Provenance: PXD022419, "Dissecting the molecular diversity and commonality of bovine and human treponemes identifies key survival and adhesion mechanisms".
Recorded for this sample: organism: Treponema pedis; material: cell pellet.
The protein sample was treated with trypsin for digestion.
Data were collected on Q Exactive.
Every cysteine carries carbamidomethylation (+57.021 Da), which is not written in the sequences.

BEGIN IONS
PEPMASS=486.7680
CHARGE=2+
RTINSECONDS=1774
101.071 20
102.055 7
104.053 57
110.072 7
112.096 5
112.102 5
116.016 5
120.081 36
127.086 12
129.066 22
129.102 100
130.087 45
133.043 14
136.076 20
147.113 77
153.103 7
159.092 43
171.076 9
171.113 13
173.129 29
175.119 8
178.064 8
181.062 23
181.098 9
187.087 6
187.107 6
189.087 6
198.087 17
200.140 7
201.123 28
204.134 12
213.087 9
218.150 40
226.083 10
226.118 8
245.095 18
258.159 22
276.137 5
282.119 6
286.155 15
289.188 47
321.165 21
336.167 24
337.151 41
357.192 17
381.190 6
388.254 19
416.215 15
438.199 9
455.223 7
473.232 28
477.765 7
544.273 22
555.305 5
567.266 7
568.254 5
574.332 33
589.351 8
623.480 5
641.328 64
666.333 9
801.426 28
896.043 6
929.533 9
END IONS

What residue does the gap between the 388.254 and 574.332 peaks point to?
A gap of 186.078 fits tryptophan (W), residue mass 186.079.

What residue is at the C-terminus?
Residue: lysine (K).

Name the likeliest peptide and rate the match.
1. QNGVWVAAK - near certain, 99%

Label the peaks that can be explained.
147.113	y1
218.150	y2
289.188	y3
388.254	y4
574.332	y5
129.102	y1-H2O
130.087	y1-NH3
200.140	y2-H2O
201.123	y2-NH3
226.083	b2-NH3
282.119	b3-H2O
381.190	b4-H2O
567.266	b5-H2O
568.254	b5-NH3
666.333	b6-H2O
101.071	a1
477.765	prec-H2O(2+)
357.192	internal-WVA
159.092	Imm-W

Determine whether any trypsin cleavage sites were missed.
No site was missed.

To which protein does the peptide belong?
FecR protein domain-containing protein (TPE_2136, S5ZW88, Treponema pedis), residues 36 to 44.

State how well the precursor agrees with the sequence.
The m/z calculates to 486.7667, so the error is +2.7 ppm.

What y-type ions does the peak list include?
y1, y2, y3, y4 and y5.